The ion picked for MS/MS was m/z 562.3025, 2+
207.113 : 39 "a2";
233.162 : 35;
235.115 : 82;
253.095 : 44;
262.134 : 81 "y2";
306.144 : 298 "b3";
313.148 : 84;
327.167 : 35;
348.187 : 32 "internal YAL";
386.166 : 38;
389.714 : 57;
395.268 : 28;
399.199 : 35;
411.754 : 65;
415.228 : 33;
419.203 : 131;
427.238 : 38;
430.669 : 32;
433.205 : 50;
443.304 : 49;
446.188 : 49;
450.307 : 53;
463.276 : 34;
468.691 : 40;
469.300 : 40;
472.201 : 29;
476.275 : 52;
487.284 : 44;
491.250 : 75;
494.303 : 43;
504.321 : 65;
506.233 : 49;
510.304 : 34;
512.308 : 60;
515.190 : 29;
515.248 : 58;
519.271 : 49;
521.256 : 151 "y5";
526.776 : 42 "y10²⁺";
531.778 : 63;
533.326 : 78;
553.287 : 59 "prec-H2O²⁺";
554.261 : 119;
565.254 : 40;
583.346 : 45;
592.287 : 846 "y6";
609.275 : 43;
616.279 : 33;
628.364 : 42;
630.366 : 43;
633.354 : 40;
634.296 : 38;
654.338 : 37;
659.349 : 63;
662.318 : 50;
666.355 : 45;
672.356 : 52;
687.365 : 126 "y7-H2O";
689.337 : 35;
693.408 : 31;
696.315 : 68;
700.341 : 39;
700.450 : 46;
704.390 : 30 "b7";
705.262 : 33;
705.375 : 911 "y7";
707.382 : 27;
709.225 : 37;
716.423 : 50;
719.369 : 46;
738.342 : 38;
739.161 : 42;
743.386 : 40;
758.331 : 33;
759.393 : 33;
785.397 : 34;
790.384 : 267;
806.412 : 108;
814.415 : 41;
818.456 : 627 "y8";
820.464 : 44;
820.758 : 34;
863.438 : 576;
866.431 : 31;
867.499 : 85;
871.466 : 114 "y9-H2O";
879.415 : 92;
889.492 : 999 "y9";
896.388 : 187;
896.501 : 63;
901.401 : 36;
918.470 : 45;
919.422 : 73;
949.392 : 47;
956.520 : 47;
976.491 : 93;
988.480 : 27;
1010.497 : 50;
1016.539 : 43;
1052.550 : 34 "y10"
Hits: {"AYALLATSADK": "99%"}
Chemical formula: C50H82N12O17
Calculated mass: 1122.5921 Da
Backbone bonds with an ion: 8 of 10
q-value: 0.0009
Order taken from the database: S8-A9, D10-K11

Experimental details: Enzyme used for proteolysis: trypsin. These spectra were measured on timsTOF Pro.